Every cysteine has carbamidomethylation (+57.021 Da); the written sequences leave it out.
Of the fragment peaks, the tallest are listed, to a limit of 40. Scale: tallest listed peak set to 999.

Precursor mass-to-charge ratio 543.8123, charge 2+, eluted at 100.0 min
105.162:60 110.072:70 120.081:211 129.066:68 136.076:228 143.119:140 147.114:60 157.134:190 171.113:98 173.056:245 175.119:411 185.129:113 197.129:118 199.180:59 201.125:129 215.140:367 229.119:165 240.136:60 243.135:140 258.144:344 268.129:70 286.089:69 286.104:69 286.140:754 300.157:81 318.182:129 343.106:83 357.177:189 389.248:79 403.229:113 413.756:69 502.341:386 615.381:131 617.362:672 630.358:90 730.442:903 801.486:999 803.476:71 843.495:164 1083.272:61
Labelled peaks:
- 175.119: y1 +R
- 389.248: y3 +TL
- 502.341: y4 +L
- 617.362: y5 +N[Deamidated]
- 730.442: y6 +L
- 801.486: y7 +A
- 173.056: b2 +DG
- 286.140: b3 +L
- 357.177: b4 +A
- 268.129: b3-H2O
- 258.144: a3
- 143.119: internal GL-CO
- 157.134: internal LA-CO
- 171.113: internal GL
- 185.129: internal LA
- 197.129: internal LT-H2O
- 201.125: internal LN[Deamidated]-CO
- 215.140: internal LT
- 229.119: internal LN[Deamidated]
- 300.157: internal ALN[Deamidated]
Candidate peptides: {"DGLALN[Deamidated]LTLR": "firm, 99%"}
Intensity explained: 76% | Cleavages seen: 7 of 9 | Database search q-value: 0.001 | Protein match: Laminin subunit beta-2 (Lamb2, Q61292) | Neutral mass: 1085.610 Da | Residues the ladder does not order: D1-G2, T8-L9

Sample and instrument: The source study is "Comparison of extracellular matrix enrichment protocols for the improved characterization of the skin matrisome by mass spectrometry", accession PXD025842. The sample was sourced from Mus musculus. Skin fractionated by sequential buffers; 10 µg soluble protein or 5 mg pellet reduced, alkylated, PNGase-F deglycosylated, Lys-C/trypsin digested, C18 desalted; LC-MS/MS on Q Exactive HF. The peptides come from proteins digested with trypsin. The mass spectrometer was Q Exactive HF.